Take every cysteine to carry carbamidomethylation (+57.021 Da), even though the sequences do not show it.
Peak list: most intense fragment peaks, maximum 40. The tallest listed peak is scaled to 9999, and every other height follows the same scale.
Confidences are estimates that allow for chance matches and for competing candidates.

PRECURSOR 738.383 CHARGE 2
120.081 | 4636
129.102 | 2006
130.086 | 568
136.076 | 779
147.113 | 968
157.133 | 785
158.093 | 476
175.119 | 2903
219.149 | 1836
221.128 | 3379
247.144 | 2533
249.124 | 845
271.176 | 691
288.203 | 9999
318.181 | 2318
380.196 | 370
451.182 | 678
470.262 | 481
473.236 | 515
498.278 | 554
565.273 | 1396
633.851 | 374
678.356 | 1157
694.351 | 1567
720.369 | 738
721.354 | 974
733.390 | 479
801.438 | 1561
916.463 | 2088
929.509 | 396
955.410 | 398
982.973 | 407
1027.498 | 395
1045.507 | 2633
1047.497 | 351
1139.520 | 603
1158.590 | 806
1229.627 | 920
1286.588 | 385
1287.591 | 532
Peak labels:
mz,ion
120.081,immonium F
158.093,y1-NH3+
175.119,y1+
219.149,a2+
247.144,b2+
318.181,b3+
498.278,y4+
801.438,y7+
916.463,y8+
1027.498,y9-H2O+
1045.507,y9+
1158.590,y10+
1229.627,y11+
Candidate sequences:
1. VFAIEDGFVSVHR [high]
Calculated mass: 1474.7569 Da; Matched intensity: 43%; Bonds covered: 7 of 12; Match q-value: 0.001

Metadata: Conditions of this sample: organism: Metallosphaera javensis; material: whole cells; treatment: none (host monoculture). Peptides were generated by digestion with trypsin. The instrument in this experiment was Orbitrap Exploris 480; ions were fragmented by HCD.